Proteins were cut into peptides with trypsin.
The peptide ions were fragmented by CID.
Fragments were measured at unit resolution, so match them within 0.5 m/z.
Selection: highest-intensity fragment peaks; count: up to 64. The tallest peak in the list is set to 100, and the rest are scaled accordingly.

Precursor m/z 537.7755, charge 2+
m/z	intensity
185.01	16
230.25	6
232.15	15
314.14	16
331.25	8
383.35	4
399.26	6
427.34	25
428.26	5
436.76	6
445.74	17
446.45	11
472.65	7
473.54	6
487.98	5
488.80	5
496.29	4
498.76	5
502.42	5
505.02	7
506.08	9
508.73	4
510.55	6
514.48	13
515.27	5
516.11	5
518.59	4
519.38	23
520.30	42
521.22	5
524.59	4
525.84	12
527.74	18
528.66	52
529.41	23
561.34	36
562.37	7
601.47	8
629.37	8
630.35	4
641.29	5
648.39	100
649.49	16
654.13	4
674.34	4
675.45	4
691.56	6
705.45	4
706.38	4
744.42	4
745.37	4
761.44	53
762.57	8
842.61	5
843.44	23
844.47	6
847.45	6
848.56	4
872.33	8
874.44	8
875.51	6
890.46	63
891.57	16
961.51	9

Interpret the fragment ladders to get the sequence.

From precursor m/z 537.7755 and charge 2+, the neutral mass comes to 1073.536 Da.

The y ladder begins at 19.018 (water plus a proton) and is read from the C-terminus:
y2 232.15: +213.13 = a mass that would fit G + R, or N + V
y3 331.25: +99.10 = V
y5 561.34: +230.09 = a mass that would fit D + D, or E + T, or M + V
y6 648.39: +87.05 = S
y7 761.44: +113.05 = L/I
y8 890.46: +129.02 = E
y9 961.51: +71.05 = A
Step from the final y ion to the whole peptide (MH+): 113.03 = L/I

b ions read from the N-terminal end; the starting point is a proton (1.007):
b? 314.14: +313.13 = unidentified residues
b? 427.34: +113.20 = L/I
b? 514.48: +87.14 = S
b? 629.37: +114.89 = D
b? 843.44: +214.07 = a mass that would fit D + V, or L/I + T
From: last b ion; to: whole peptide (MH+ - H2O); difference: 213.09 = a mass that would fit G + R, or N + V

From b 629.37, y 331.25 and the neutral mass: 114.93 = D

Combined: LAELSDDV(213.13 Da). These steps give only the mass of each gap. Any L could be I.

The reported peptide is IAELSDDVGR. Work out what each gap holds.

- GR: calculated 213.123, observed 213.13
The peptide's calculated mass is 1073.535 Da.

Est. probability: 99%
Fragment ions: {"y2": 232.15, "b3": 314.14, "y3": 331.25, "a4": 399.26, "b4": 427.34, "y8++": 445.74, "b5-H2O": 496.29, "b5": 514.48, "prec-H2O++": 528.66, "y5": 561.34, "y5 isotope": 562.37, "b6": 629.37, "y6": 648.39, "y6 isotope": 649.49, "y7": 761.44, "y7 isotope": 762.57, "b8": 843.44, "b8 isotope": 844.47, "y8": 890.46, "y8 isotope": 891.57, "y9": 961.51}